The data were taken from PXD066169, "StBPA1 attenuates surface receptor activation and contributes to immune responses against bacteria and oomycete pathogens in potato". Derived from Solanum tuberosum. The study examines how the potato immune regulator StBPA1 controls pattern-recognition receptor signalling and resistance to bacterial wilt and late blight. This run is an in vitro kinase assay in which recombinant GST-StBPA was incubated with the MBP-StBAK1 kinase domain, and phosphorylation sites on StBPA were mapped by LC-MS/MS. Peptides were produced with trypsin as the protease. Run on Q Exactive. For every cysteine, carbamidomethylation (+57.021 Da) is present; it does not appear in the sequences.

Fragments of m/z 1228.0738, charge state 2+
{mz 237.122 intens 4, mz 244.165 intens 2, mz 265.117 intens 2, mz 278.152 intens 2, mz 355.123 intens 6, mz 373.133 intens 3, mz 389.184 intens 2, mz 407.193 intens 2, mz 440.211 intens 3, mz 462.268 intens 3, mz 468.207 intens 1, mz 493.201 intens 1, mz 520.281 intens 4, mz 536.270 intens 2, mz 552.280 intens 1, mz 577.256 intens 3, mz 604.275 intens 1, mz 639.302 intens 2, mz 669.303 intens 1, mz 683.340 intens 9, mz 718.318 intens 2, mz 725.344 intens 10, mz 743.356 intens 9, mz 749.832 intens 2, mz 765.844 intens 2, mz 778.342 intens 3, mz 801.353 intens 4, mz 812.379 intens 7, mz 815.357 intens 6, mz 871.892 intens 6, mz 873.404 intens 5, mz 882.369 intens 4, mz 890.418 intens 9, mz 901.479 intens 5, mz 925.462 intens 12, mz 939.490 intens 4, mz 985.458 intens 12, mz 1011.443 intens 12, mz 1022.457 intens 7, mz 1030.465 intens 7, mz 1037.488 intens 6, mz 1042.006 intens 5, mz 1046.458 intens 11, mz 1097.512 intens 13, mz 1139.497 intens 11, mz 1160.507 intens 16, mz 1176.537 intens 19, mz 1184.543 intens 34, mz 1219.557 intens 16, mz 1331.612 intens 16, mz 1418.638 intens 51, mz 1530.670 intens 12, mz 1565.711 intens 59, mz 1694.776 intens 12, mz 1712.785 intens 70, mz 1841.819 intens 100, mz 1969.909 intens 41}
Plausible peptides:
  EQDIKEFFSFSGDIEYLEMK (confident)
Calculated mass: 2454.1301 Da
Precursor mass error: +1.2 ppm
Share of listed intensity explained: 79%
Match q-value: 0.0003
Order not fixed by the main ion series: E1-D3, G12-D13, M19-K20
Assignments: 278.152 -> y2 | 407.193 -> y3 | 520.281 -> y4 | 683.340 -> y5 | 812.379 -> y6 | 925.462 -> y7 | 1097.512 -> y9 | 1184.543 -> y10 | 1331.612 -> y11 | 1418.638 -> y12 | 1565.711 -> y13 | 1712.785 -> y14 | 1841.819 -> y15 | 1969.909 -> y16 | 985.458 -> y16^2 | 1042.006 -> y17^2 | 373.133 -> b3 | 743.356 -> b6 | 890.418 -> b7 | 1037.488 -> b8 | 1530.670 -> b13 | 765.844 -> b13^2 | 389.184 -> y3-H2O | 1694.776 -> y14-H2O | 355.123 -> b3-H2O | 468.207 -> b4-H2O | 725.344 -> b6-H2O | 873.404 -> b7-NH3 | 1219.557 -> precursor-NH3^2 | 552.280 -> int. KEFF